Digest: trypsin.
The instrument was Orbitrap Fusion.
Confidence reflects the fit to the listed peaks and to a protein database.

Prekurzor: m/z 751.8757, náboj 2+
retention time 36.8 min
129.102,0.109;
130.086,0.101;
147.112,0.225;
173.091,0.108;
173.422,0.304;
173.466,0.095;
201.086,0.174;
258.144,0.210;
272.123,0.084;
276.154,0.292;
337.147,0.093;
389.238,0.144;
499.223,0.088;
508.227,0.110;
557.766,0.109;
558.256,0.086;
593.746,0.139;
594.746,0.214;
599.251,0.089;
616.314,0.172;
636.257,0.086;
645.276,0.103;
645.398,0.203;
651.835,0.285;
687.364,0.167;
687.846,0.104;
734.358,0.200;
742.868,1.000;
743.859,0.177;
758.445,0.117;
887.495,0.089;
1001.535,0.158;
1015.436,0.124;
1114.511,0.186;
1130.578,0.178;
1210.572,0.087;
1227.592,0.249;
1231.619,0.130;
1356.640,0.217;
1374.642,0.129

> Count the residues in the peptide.
13 amino acid residues.

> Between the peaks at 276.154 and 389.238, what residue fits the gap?
The spacing comes out at 113.084. That corresponds to leucine or isoleucine (L/I), residue mass 113.084.

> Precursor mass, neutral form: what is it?
Multiplying (m/z − 1.00728) by 2 gives a neutral mass of 1501.737 Da.

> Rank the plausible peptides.
EAATENENRVIEK
Confidence in the match: 99%

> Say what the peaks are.
ion	m/z
y1-H2O	129.102
y1-NH3	130.086
y1	147.112
a2	173.091
b2	201.086
y2-H2O	258.144
b3	272.123
y2	276.154
y3	389.238
b9-H2O²⁺	499.223
b9²⁺	508.227
b10²⁺	557.766
y10²⁺	616.314
y11²⁺	651.835
y12²⁺	687.364
parent-H2O²⁺	742.868
y6	758.445
y7	887.495
y8	1001.535
b9	1015.436
b10	1114.511
y9	1130.578
b11-NH3	1210.572
b11	1227.592
y10	1231.619
b12	1356.640

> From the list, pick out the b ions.
b2, b3, b9, b10, b11 and b12.

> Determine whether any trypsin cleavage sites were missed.
missed=1; after R9.

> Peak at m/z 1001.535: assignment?
m/z 1001.535 = y8; the last 8 residues (NENRVIEK), charge 1+.